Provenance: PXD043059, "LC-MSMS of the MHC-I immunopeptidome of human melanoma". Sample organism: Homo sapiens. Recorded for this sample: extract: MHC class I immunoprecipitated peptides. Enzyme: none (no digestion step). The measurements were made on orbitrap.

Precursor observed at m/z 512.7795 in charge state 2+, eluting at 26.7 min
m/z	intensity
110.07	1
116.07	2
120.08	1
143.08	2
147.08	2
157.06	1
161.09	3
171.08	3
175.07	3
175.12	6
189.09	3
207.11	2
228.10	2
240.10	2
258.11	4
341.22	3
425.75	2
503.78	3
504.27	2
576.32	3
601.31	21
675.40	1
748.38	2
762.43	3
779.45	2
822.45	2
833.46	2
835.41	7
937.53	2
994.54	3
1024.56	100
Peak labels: a(2) = 147.08; b(2)-H2O = 157.06; b(2) = 175.07; y(1) = 175.12; b(3)-H2O = 228.10; y(7)(2+) = 425.75; precursor-H2O(2+) = 503.78; precursor-NH3(2+) = 504.27; y(4)-NH3 = 576.32; y(5)-NH3 = 675.40; y(6)-NH3 = 762.43; y(6) = 779.45; y(7)-NH3 = 833.46; y(8) = 937.53; precursor = 1024.56
Ranked matches:
  SSASVYRVR | 0.99
Modified residues: none
Chemical formula: C43H73N15O14
Matched intensity: 69%
Cleavages seen: 4 of 8
Protein: Serine/threonine-protein kinase Kist (UHMK1, Q8TAS1)
Position in protein: 33-41
Measured neutral mass: 1023.544 Da